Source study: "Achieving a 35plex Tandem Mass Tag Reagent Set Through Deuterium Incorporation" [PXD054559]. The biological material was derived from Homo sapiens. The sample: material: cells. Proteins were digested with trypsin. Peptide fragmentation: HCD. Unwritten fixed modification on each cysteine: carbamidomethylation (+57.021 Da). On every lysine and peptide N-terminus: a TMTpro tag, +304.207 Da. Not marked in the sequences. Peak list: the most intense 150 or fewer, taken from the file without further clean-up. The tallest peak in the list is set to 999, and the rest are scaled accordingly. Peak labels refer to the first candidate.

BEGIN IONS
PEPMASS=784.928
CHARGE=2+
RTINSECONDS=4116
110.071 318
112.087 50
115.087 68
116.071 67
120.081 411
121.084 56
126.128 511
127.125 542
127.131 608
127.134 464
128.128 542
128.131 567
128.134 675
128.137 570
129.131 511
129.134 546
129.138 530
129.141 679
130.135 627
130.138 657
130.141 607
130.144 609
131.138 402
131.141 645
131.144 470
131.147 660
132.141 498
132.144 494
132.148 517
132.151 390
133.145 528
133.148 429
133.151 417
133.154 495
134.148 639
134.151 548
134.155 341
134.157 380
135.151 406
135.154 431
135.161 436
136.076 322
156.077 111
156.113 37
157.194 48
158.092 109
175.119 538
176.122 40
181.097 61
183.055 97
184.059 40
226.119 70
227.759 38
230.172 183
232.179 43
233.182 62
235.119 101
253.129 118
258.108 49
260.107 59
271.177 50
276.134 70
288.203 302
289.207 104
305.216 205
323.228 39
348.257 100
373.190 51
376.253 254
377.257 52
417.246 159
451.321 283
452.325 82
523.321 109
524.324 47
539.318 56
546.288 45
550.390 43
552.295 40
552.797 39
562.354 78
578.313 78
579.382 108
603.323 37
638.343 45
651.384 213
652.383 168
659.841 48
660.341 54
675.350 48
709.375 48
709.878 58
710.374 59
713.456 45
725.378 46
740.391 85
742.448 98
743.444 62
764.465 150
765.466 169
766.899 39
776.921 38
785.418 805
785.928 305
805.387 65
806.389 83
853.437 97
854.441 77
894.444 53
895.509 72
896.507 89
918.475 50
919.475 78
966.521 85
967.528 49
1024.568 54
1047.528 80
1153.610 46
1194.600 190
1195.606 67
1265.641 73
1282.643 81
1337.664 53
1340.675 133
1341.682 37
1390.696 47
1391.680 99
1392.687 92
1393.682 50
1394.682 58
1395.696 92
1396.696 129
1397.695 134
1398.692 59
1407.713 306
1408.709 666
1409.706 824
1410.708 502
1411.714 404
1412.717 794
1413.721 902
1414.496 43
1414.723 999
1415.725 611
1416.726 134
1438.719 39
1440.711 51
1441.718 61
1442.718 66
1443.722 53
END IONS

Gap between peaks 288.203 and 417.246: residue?
The residue matching the gap of 129.043 is glutamate (E), residue mass 129.043.

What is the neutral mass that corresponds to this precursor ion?
1567.841 Da, obtained as 2 × (m/z − 1.00728).

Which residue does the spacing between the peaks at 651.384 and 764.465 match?
Gap 113.081: leucine or isoleucine (L/I), residue mass 113.084.

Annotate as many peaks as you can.
tag reporter 129.14
tag reporter 128.13
tag reporter 131.15
tag reporter 130.14
tag reporter 131.14
tag reporter 134.15
tag reporter 130.14
tag reporter 130.14
tag reporter 127.13
tag reporter 130.14
tag reporter 128.14
tag reporter 128.13
tag reporter 134.15
tag reporter 129.13
tag reporter 127.13
tag reporter 128.13
y1 175.12
tag reporter 129.14
tag reporter 133.15
tag reporter 132.15
tag reporter 126.13
tag reporter 129.13
tag reporter 132.14
tag reporter 133.15
tag reporter 132.14
tag reporter 131.14
tag reporter 127.13
tag reporter 135.16
tag reporter 135.15
tag reporter 133.15
tag reporter 133.15
immonium F 120.08
tag reporter 135.15
tag reporter 131.14
tag reporter 132.15
tag reporter 134.16
tag reporter 134.16
y2 288.20
b1 376.25
b3 651.38
cleaved tag 305.22
b3 13C 652.38
y3 417.25
b4 764.47
b2 523.32
y1-NH3 158.09
y2 13C 289.21
a1 348.26
b5 895.51
y6 805.39
immonium F 13C 121.08
b1 13C 377.26
y2-NH3 271.18
y7 918.48
immonium R-NH3 112.09
b2 13C 524.32
y4 546.29
y1 13C 176.12

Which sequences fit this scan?
AFQIMQEELR
Confidence: confident

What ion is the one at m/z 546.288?
Ion: y4. m/z: 546.288. Corresponds to the last 4 residues (EELR), charge 1+.